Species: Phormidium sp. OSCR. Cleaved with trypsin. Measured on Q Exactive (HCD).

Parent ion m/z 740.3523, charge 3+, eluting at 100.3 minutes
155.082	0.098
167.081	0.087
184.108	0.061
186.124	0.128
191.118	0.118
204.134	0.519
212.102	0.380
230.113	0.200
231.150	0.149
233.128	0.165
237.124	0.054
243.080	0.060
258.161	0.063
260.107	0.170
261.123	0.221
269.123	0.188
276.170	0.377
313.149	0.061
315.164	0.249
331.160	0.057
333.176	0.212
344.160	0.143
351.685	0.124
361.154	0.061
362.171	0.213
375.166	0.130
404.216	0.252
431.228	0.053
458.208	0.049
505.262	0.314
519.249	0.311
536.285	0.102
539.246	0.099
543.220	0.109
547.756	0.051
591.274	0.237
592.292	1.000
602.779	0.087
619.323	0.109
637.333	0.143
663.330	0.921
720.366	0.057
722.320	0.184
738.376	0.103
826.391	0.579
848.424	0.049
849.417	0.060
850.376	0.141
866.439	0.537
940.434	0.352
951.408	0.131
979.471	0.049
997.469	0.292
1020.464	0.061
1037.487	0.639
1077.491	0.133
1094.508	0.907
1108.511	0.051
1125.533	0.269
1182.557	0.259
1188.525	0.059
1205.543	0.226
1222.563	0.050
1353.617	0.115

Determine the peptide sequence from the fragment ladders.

A precursor at m/z 740.3523 with charge 3+ means a neutral mass of 2218.035 Da.

y ions in order from the C-terminus, measured from water plus a proton (19.018):
y2 204.134: +185.116 = possibly G + K
y3 333.176: +129.042 = E
y4 404.216: +71.040 = A
y5 505.262: +101.046 = T
y6 592.292: +87.030 = S
y7 663.330: +71.038 = A
y8 826.391: +163.061 = Y
y9 940.434: +114.043 = N
y10 1037.487: +97.053 = P
y11 1094.508: +57.021 = G
y12 1222.563: +128.055 = Q
y13 1353.617: +131.054 = M
Subtracting the last y ion from MH+: 865.43 = an unread stretch

Series: b; read from: N-terminus; start: a proton (1.007):
b2 276.170: +275.163 = possibly F + K
b4 536.285: +260.115 = possibly L/I + M(+15.99), or P + Y
b5 637.333: +101.048 = T
b6 738.376: +101.043 = T
b7 866.439: +128.063 = Q
b8 997.469: +131.030 = M
b9 1125.533: +128.064 = Q
b10 1182.557: +57.024 = G

Combined: {275.163}{260.115}TTQMQGPNYASTAE{185.116}. These steps give only the mass of each gap.

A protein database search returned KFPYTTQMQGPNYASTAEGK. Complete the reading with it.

KF weighs 275.163, for the gap of 275.163.
PY weighs 260.116, for the gap of 260.115.
GK weighs 185.116, for the gap of 185.116.
The peptide's calculated mass is 2218.036 Da.

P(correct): 99%
Identified fragments: y6 592.292; y7 663.330; y11 1094.508; y10 1037.487; y8 826.391; b7 866.439; y2 204.134; int. PN 212.102; b2 276.170; y9 940.434; y5 505.262; y10++ 519.249; b8 997.469; b9 1125.533; b10 1182.557; y4 404.216; y3-H2O 315.164; int. PYTTQ 591.274; y12-NH3 1205.543; int. PY 261.123; int. PYT 362.171; y3 333.176; int. TQ 230.113; int. GPN 269.123; int. PYTTQM 722.320; int. QM 260.107; int. PY-CO 233.128; int. PYT-H2O 344.160; b5 637.333; y11-NH3 1077.491; int. PNY 375.166; y2-H2O 186.124; y13 1353.617; b5-H2O 619.323; b6 738.376; b4 536.285; y11-NH3++ 539.246; int. GP 155.082; y12-H2O++ 602.779; b2-H2O 258.161; int. TTQ-H2O 313.149; int. TQM 361.154; y10-NH3 1020.464; int. PN-CO 184.108; b7-NH3 849.417; int. TTQ 331.160; b6-H2O 720.366; b9-NH3 1108.511; y11++ 547.756; y12 1222.563; b7-H2O 848.424; b8-H2O 979.471